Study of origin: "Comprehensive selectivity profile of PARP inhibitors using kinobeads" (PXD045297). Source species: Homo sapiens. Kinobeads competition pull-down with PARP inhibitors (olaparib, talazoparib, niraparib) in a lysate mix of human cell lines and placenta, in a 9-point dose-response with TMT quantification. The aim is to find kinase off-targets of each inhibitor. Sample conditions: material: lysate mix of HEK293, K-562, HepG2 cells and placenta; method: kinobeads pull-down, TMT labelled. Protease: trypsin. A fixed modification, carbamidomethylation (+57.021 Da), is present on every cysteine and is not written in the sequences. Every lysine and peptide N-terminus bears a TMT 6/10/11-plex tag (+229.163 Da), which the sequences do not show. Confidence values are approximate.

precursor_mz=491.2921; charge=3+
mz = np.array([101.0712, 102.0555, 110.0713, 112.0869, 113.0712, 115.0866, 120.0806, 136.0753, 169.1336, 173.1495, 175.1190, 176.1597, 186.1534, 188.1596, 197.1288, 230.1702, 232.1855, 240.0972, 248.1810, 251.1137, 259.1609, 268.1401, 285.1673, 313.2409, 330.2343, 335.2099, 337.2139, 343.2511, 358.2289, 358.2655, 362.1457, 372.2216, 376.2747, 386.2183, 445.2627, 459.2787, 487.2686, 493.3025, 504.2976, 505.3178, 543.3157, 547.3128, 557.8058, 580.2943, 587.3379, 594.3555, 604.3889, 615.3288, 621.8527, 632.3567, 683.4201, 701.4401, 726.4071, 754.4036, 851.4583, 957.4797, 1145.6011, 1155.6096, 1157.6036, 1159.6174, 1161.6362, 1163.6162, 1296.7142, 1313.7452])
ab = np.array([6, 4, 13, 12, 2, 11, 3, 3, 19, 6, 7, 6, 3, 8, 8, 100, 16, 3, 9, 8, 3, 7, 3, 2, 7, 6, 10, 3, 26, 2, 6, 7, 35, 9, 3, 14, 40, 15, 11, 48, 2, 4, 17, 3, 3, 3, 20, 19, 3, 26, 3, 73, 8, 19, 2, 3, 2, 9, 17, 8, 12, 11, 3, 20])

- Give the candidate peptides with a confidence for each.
  QEQRPVEK
Certainty: 99%

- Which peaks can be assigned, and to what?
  [(101.0712, "immonium Q"), (102.0555, "immonium E"), (112.0869, "immonium R-NH3"), (169.1336, "int PV-CO"), (197.1288, "int PV"), (230.1702, "intact tag"), (285.1673, "int QR"), (330.2343, "a1+"), (358.2289, "b1+"), (358.2655, "y1-H2O+"), (376.2747, "y1+"), (386.2183, "b4++"), (459.2787, "a2+"), (487.2686, "b2+"), (493.3025, "y6++"), (505.3178, "y2+"), (587.3379, "a3+"), (604.3889, "y3+"), (615.3288, "b3+"), (701.4401, "y4+"), (754.4036, "b4-NH3+"), (851.4583, "b5-NH3+")]

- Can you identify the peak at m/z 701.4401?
  What appears at m/z 701.4401 is y4+, namely the last 4 residues (PVEK), charge 1+.

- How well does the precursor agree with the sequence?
  Using the theoretical m/z of 491.2926, one obtains an error of -1.1 ppm.

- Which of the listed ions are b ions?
  b1, b2, b3 and b4.